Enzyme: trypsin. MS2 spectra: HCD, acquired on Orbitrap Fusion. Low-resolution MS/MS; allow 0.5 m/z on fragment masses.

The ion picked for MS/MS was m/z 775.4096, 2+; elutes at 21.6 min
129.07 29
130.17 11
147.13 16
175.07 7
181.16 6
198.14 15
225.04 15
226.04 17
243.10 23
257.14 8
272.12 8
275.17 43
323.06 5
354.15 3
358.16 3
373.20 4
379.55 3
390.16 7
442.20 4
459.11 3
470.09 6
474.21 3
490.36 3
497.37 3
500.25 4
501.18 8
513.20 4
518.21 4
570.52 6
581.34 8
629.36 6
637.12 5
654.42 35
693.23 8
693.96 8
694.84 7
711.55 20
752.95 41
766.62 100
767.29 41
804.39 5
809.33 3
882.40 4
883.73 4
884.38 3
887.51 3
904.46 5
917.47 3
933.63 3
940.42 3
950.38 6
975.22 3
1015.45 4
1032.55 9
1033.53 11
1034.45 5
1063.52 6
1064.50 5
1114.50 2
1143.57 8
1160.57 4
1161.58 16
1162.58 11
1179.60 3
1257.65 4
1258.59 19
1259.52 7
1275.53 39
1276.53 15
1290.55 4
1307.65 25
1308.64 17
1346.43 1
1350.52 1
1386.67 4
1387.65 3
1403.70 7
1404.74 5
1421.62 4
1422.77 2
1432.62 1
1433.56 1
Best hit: QNPFIRFEQDKK [99%]
PTMs: none; Chemical formula: C70H108N20O20; Error: -0.1 ppm; Precursor neutral mass: 1548.805 Da; Order not fixed by the main ion series: P3-F4, I5-E8
Matched peaks: 129.07 [y(1)-H2O], 147.13 [y(1)], 225.04 [b(2)-H2O], 226.04 [b(2)-NH3], 243.10 [b(2)], 257.14 [y(2)-H2O], 275.17 [y(2)], 323.06 [b(3)-NH3], 373.20 [y(3)-NH3], 390.16 [y(3)], 470.09 [b(4)-NH3], 500.25 [y(4)-H2O], 501.18 [y(4)-NH3], 518.21 [y(4)], 654.42 [y(10)^2], 711.55 [y(11)^2], 766.62 [prec-H2O^2], 767.29 [prec-NH3^2], 1015.45 [b(8)-NH3], 1032.55 [b(8)], 1063.52 [y(8)], 1143.57 [b(9)-NH3], 1160.57 [b(9)], 1257.65 [b(10)-H2O], 1258.59 [b(10)-NH3], 1259.52 [b(10)-NH3 13C], 1275.53 [b(10)], 1276.53 [b(10) 13C], 1307.65 [y(10)], 1308.64 [y(10) 13C], 1386.67 [b(11)-NH3], 1387.65 [b(11)-NH3 13C]